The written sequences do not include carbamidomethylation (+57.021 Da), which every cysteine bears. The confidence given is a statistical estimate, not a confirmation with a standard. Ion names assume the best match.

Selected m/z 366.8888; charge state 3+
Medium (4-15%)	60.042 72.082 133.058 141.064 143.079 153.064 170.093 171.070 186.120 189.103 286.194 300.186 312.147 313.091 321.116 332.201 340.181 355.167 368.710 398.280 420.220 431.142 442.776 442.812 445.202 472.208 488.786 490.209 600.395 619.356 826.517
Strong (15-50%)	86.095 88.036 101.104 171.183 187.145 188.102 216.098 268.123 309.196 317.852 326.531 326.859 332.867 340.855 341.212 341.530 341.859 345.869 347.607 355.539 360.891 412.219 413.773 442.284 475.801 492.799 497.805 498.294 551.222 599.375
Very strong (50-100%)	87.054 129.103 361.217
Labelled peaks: none
Top candidate: unidentified
Measured neutral mass: 1097.645 Da

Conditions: Sample from Morus alba. Conditions of this sample: material: suspension culture cells; extract: total protein, phenol extraction, tryptic digest; time: 48 h. Protein digestion was performed with trypsin. Tandem mass spectra were obtained on 6550 iFunnel Q-TOF LC/MS by means of CID fragmentation.